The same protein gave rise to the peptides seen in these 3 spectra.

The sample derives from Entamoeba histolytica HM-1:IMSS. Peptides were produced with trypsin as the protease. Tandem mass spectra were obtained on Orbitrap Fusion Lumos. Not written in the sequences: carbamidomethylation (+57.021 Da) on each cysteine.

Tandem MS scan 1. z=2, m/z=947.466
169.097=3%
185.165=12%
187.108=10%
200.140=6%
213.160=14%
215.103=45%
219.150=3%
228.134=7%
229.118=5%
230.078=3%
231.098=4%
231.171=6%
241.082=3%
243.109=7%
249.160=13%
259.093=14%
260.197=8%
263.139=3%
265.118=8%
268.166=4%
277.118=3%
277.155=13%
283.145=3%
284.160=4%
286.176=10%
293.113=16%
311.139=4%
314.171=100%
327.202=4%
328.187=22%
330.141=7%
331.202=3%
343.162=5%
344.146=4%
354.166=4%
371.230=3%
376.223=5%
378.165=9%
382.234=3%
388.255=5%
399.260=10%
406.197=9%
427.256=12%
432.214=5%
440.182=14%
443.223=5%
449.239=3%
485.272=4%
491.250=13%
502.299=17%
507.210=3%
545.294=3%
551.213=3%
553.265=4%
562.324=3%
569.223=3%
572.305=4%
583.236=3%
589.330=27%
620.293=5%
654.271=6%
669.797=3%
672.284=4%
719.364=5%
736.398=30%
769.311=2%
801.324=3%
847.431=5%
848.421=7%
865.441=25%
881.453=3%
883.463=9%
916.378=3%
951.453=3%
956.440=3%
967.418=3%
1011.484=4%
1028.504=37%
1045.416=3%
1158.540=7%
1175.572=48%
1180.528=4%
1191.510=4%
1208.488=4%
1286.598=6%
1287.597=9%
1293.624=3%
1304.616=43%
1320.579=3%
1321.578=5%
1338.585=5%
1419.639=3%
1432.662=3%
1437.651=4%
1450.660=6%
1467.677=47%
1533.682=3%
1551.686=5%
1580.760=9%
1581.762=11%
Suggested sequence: VDVLYEFYEFSNQLK
Match confidence: 0.99
Lower-ranked matches: none in contention
Marked peaks: 185.165: int. VL-CO, 187.108: a2, 213.160: int. VL, 215.103: b2, 243.109: int. NQ, 249.160: int. LY-CO, 260.197: y2, 265.118: int. YE-CO, 277.118: int. EF, 277.155: int. LY, 283.145: int. FY-CO, 286.176: a3, 293.113: int. YE, 311.139: int. FY, 314.171: b3, 328.187: int. DVL, 330.141: int. SNQ, 371.230: y3-NH3, 376.223: int. VLY, 388.255: y3, 399.260: a4, 406.197: int. LYE, 427.256: b4, 440.182: int. YEF, 443.223: int. SNQL, 485.272: y4-NH3, 491.250: int. DVLY, 502.299: y4, 553.265: int. LYEF, 569.223: int. EFYE, 572.305: b5-H2O, 589.330: y5, 719.364: b6, 736.398: y6, 847.431: y7-H2O, 848.421: b7-H2O, 865.441: y7, 1011.484: b8-H2O, 1028.504: y8, 1158.540: b9, 1175.572: y9, 1286.598: y10-H2O, 1287.597: b10-H2O, 1304.616: y10, 1450.660: y11-NH3, 1467.677: y11, 1580.760: y12, 1581.762: y12 13C

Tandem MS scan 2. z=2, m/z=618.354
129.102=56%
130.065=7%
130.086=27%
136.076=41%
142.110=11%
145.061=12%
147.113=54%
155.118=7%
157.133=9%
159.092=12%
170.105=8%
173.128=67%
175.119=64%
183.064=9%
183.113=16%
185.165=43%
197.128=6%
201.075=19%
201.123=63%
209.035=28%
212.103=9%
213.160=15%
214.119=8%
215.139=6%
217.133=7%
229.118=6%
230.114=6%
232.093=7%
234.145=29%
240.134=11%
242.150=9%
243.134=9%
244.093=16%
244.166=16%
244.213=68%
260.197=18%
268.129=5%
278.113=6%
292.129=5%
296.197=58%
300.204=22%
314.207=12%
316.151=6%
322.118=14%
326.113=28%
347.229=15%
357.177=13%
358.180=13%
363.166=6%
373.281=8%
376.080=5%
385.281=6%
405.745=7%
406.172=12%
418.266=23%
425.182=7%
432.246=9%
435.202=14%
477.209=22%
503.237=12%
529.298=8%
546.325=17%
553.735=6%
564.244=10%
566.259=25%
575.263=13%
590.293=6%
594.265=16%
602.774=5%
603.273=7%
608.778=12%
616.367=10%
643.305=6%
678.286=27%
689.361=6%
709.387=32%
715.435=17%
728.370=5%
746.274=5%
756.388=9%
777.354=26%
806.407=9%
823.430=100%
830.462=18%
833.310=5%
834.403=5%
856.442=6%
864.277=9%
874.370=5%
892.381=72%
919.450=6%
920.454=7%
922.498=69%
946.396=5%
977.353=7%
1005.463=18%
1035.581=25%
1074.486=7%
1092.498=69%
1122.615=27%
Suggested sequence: LSLVNYQALSK
Match confidence: 0.99
Lower-ranked matches: none in contention
Marked peaks: 129.102: y1-H2O, 130.086: y1-NH3, 136.076: Y immonium, 147.113: y1, 173.128: a2, 183.113: b2-H2O, 201.123: b2, 234.145: y2, 296.197: b3-H2O, 314.207: b3, 347.229: y3, 363.166: int. YQA, 406.172: int. NYQ, 418.266: y4, 477.209: int. NYQA, 529.298: y5-NH3, 546.325: y5, 709.387: y6, 806.407: y7-NH3, 823.430: y7, 922.498: y8, 1035.581: y9, 1122.615: y10
Another precursor seems to contribute: EREDLIYITDVAPTSK/3 at m/z 617.32, with 432.246: y4, 643.305: b5, 756.388: b6, 919.450: b7

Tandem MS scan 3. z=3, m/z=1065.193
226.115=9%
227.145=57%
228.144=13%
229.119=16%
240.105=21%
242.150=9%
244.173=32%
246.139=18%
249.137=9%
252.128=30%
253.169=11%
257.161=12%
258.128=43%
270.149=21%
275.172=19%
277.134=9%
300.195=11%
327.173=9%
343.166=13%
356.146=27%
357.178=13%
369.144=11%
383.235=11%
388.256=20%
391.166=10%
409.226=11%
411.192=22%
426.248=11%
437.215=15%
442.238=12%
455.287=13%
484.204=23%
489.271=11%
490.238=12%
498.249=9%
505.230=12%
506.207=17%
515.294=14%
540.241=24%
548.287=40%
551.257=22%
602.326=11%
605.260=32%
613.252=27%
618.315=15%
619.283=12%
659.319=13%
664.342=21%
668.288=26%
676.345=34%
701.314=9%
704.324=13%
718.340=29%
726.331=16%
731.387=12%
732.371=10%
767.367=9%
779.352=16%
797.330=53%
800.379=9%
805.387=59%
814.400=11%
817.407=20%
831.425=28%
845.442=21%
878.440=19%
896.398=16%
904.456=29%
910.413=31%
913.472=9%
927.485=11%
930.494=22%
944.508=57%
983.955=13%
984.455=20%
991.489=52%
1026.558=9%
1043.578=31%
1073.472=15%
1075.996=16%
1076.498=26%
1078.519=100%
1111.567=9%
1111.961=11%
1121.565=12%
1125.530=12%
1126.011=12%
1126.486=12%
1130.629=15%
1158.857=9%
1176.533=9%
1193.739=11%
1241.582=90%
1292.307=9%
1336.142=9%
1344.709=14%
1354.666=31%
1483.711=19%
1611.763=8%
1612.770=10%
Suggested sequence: IIIDFENVVPSPEEQELYSSVEQCLQK
Match confidence: 0.99
Lower-ranked matches: none in contention
Marked peaks: 257.161: y2-H2O, 275.172: y2, 356.146: int. PEE, 357.178: int. VEQ, 388.256: y3, 455.287: b4, 484.204: int. PEEQ, 489.271: int. IIDF, 505.230: int. IDFE, 548.287: y4, 659.319: y5-NH3, 668.288: int. PSPEEQ, 676.345: y5, 726.331: int. PEEQEL, 805.387: y6, 845.442: b7, 904.456: y7, 927.485: b8-NH3, 944.508: b8, 983.955: y16²⁺, 984.455: y16²⁺ 13C, 991.489: y8, 1026.558: b9-NH3, 1043.578: b9, 1075.996: y18²⁺, 1076.498: y18²⁺ 13C, 1078.519: y9, 1125.530: y19²⁺, 1241.582: y10, 1354.666: y11, 1483.711: y12, 1611.763: y13, 1612.770: y13 13C

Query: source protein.
CYRIA/CYRIB Rac1 binding domain-containing protein (EHI_015300, C4M0W8).

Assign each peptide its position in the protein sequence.
IIIDFENVVPSPEEQELYSSVEQCLQK (17-43), VDVLYEFYEFSNQLK (84-98), LSLVNYQALSK (115-125).

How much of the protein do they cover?
Residue count: 53 covered of 319 total (17%).